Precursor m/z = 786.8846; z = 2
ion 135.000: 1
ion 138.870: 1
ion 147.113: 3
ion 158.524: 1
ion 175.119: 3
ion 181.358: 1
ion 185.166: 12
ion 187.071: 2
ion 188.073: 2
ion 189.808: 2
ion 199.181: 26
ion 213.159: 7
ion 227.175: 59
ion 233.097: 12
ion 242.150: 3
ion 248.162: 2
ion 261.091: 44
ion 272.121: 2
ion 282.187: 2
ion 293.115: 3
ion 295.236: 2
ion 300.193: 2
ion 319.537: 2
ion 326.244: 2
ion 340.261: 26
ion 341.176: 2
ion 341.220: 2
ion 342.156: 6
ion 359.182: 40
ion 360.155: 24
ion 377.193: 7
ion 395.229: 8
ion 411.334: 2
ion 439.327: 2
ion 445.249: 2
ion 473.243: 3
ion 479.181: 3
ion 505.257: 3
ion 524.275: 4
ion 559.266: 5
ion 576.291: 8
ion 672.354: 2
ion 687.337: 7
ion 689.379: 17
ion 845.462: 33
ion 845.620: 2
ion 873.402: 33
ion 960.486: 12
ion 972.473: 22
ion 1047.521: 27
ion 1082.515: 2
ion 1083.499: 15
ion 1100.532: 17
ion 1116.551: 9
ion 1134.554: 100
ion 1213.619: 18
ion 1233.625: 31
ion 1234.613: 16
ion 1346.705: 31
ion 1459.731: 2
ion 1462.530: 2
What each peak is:
147.113	y1
233.097	a2
248.162	y2
261.091	b2
341.220	int. VIQ
360.155	b3
395.229	y3
445.249	a4
473.243	b4
479.181	int. GEYE
524.275	y4
687.337	y5
873.402	y7
972.473	y8
1082.515	y9-H2O
1083.499	y9-NH3
1100.532	y9
1213.619	y10
Match: MEVIQVGEYEFTK (near certain, 99%)
Modifications: none; Formula: C71H109N15O23S; Calculated monoisotopic mass: 1571.7541 Da; Precursor error: +0.3 ppm; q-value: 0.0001; From protein: Serine/threonine-protein kinase unc-51 (LOC113498426, A0A7E5W1N7); Protein positions: 11-23; Protein's organism: Trichoplusia ni

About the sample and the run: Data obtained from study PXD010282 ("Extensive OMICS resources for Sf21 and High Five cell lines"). Species listed for the study: Spodoptera frugiperda and Trichoplusia ni. The sample was digested using trypsin. Fragments with a clear isotope pattern were recalculated as singly charged ions.